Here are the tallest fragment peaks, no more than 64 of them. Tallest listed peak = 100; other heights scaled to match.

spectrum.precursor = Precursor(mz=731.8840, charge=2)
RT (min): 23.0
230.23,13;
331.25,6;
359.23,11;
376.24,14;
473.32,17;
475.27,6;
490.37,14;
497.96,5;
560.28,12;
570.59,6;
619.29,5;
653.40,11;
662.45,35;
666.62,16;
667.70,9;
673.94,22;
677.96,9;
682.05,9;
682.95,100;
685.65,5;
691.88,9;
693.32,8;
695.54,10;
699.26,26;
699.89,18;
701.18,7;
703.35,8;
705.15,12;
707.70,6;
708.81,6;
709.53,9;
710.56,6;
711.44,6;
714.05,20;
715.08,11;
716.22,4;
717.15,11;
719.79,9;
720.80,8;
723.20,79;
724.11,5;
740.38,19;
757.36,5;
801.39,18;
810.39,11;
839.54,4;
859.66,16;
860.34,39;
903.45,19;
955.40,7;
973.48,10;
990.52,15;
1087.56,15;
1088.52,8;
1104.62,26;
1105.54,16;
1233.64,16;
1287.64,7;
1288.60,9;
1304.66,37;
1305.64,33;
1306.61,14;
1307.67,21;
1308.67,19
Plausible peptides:
1. (tmt)-ENSYSYNK(tmt), confident, 99%
Monoisotopic mass: 1461.7506 Da | Precursor mass error: +2.0 ppm | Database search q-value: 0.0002 | Protein: Zinc finger protein 267 (ZNF267, Q14586) | Stretches of unproven order: none
Explained peaks: a1 at 331.25; b1 at 359.23; y1 at 376.24; b2 at 473.32; y2 at 490.37; b3 at 560.28; y3 at 653.40; parent-H2O++ at 723.20; y4 at 740.38; b5 at 810.39; y5 at 903.45; b6-H2O at 955.40; b6 at 973.48; y6 at 990.52; b7 at 1087.56; b7 isotope at 1088.52; y7 at 1104.62; y7 isotope at 1105.54

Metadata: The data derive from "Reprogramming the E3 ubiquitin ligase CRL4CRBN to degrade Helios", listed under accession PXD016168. The sample was sourced from Homo sapiens. Experimental condition: run type: fraction series; strain: Jurkat; material: cells; health: T-cell acute lymphoblastic leukemia cell line; time: 4 hours; tmt channels: vehicle (DMSO) x3, ALV1 1 µM, ALV2 1 µM; fraction: 9. Protease for the digest: trypsin. Mass spectrometer: Orbitrap Fusion Lumos. Fragmentation method: CID. Fragment masses are of low resolution, good to about 0.5 m/z.